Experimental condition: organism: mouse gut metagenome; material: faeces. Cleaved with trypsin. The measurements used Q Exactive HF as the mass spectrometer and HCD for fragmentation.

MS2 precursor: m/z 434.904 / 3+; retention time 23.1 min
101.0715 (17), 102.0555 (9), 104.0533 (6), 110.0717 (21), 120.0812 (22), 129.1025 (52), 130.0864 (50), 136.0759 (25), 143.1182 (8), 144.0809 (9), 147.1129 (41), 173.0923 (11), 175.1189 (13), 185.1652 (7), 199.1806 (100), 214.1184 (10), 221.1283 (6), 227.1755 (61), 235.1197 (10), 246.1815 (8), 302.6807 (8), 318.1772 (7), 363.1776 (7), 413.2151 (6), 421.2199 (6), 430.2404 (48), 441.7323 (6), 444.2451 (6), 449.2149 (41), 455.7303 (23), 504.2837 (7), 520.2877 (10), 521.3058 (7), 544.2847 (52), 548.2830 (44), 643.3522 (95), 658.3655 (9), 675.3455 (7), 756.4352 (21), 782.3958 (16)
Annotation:
mz,ion
129.1025,y1-H2O
130.0864,y1-NH3
548.2830,b4
449.2149,b3
147.1129,y1
136.0759,imm Y
455.7303,b7^2+
120.0812,imm F
110.0717,imm H
101.0715,imm Q
782.3958,b6
520.2877,a4
102.0555,imm E
658.3655,y5
246.1815,y2
504.2837,y4-NH3
521.3058,y4
363.1776,int PHQ
421.2199,a3
Assignment: RYEVPHQFVK
Match probability: 99%
PTMs: none
Chemical formula: C61H91N17O15
Matched intensity: 45%
Backbone bonds with an ion: 7 of 9
Measured neutral mass: 1301.690 Da
Order not fixed by the main ion series: R1-E3